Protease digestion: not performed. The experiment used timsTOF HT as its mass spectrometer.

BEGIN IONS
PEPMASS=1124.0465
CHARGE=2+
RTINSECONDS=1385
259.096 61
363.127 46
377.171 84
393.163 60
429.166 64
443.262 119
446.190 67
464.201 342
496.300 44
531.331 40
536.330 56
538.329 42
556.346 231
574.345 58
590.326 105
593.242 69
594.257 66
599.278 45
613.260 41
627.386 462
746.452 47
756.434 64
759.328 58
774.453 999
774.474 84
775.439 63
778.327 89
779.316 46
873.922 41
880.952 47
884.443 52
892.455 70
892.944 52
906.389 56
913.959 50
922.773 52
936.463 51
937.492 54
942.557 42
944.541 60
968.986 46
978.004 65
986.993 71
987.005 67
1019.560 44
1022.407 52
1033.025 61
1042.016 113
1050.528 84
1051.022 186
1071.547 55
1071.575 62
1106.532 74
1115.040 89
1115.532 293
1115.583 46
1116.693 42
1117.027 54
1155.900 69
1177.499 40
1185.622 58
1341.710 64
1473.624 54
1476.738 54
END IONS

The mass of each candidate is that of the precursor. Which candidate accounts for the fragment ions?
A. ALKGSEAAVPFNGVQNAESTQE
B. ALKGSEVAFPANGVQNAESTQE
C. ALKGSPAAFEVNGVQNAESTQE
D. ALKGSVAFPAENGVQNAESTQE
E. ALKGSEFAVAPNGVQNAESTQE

D (ALKGSVAFPAENGVQNAESTQE).

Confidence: 99%
Fragment assignments: 259.10: y2-NH3, 377.17: y3, 446.19: y4-H2O, 464.20: y4, 538.33: b6-H2O, 556.35: b6, 593.24: y5, 627.39: b7, 756.43: b8-H2O, 774.45: b8, 778.33: y7, 892.46: b18++, 906.39: y8, 942.56: b10, 1042.02: b21-NH3++, 1050.53: b21++, 1051.02: b21++ isotope, 1071.58: b11, 1115.04: precursor-H2O++, 1115.53: precursor-NH3++, 1185.62: b12, 1341.71: b14, 1473.62: y14